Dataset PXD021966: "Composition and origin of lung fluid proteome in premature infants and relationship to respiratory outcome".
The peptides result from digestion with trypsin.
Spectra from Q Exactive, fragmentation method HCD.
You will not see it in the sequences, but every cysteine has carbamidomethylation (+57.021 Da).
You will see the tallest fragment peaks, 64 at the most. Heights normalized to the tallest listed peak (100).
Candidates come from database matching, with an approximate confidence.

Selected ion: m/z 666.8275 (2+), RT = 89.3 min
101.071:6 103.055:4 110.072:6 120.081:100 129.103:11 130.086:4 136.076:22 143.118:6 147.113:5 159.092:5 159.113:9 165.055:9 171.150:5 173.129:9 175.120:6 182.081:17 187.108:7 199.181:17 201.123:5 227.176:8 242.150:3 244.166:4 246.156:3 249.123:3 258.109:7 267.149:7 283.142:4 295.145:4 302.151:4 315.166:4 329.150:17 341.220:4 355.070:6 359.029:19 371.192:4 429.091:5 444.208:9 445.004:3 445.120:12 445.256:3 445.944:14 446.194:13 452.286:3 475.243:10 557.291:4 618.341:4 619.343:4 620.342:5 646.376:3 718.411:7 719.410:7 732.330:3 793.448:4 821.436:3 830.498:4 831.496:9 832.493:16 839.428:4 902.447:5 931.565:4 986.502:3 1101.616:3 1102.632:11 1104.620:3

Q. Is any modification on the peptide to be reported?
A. No modifications to list.

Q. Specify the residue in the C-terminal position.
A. Tyrosine [Y].

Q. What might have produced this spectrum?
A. SVQEIQATFFY
Match confidence: 0.99
Next best: none close

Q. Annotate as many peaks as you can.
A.
- 182.081: y(1)
- 329.150: y(2)
- 187.108: b(2)
- 315.166: b(3)
- 444.208: b(4)
- 557.291: b(5)
- 839.428: b(8)-H2O
- 986.502: b(9)-H2O
- 159.113: a(2)
- 371.192: internal-QEI
- 101.071: imm(Q)
- 120.081: imm(F)
- 136.076: imm(Y)

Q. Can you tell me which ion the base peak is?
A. The m/z 120.081 peak is imm(F), meaning the immonium ion of phenylalanine.

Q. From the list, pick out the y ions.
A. y1 and y2.